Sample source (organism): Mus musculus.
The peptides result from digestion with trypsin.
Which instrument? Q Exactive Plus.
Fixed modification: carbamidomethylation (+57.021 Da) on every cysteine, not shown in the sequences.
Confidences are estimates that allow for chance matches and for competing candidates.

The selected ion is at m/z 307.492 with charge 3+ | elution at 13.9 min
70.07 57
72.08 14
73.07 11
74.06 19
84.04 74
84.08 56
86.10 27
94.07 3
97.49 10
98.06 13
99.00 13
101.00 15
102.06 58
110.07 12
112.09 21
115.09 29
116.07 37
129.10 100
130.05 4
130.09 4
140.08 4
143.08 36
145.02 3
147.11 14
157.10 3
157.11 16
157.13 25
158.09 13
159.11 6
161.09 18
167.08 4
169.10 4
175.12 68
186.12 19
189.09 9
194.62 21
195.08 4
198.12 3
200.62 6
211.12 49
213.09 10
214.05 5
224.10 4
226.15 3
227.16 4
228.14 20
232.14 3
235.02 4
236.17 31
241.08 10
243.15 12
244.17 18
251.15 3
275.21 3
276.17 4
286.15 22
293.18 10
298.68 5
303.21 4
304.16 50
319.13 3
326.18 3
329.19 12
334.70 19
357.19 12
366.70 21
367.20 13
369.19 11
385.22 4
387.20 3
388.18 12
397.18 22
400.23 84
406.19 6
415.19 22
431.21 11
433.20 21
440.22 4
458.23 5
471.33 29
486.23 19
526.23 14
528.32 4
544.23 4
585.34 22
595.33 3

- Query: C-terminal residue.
  Arginine, R.

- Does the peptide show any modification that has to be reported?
  Yes, it has oxidation on M3.

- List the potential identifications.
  {"STM(+15.99)GKPQR": "confident, 99%"}

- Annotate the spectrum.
  * 400.23 = y3
* 84.04 = Q-17 immonium
* 175.12 = y1
* 70.07 = P immonium
* 84.08 = K-17 immonium
* 585.34 = y5
* 286.15 = y2-17
* 112.09 = R-17 immonium
* 366.70 = y6^2
* 334.70 = y6-64^2
* 74.06 = T immonium
* 161.09 = a2
* 157.11 = y1-18
* 158.09 = y1-17
* 293.18 = y5^2
* 189.09 = b2
* 200.62 = y3^2
* 528.32 = y4

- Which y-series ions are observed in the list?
  y1, y3, y4, y5 and y6.

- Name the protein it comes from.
  Large ribosomal subunit protein uL1 (Rpl10a, P53026), residues 208 to 215.